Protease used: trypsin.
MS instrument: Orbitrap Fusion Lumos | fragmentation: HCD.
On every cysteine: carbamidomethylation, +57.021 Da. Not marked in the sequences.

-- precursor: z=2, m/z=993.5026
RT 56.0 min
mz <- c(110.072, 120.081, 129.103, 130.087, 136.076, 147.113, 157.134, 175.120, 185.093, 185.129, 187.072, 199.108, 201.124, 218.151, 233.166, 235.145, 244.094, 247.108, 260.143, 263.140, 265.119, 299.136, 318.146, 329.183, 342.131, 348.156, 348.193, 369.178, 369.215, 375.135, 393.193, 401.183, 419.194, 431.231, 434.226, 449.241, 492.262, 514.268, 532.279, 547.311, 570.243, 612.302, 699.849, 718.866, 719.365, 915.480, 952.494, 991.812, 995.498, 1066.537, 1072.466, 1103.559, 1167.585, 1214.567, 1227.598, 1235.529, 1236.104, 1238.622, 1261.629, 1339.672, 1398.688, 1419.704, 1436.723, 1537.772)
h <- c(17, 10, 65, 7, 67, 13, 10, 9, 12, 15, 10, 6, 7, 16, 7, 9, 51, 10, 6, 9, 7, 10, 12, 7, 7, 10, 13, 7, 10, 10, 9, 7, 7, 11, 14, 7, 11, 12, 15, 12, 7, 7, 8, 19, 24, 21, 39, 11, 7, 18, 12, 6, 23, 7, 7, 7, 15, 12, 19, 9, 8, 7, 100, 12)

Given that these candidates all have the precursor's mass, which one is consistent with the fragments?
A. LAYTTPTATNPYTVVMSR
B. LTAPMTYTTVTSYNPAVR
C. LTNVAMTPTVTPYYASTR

Choose A, LAYTTPTATNPYTVVMSR. For the b and y ions, the match counts are 14 for A, 2 for B and 2 for C.

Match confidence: 99%
Fragment matches: 175.12 is y1 +R, 393.19 is y3 +MS, 492.26 is y4 +V, 952.49 is y8, 1066.54 is y9 +N, 1167.59 is y10 +T, 1238.62 is y11 +A, 1339.67 is y12 +T, 1436.72 is y13 +P, 718.87 is y13++, 1537.77 is y14 +T, 185.13 is b2 +LA, 348.19 is b3 +Y, 449.24 is b4 +T, 1419.70 is y13-NH3, 431.23 is b4-H2O, 532.28 is b5-H2O, 157.13 is a2, 199.11 is int. TP, 201.12 is int. TV, 247.11 is int. YT-H2O, 265.12 is int. YT, 318.15 is int. VMS, 136.08 is Imm-Y, 719.37 is y13++ M+1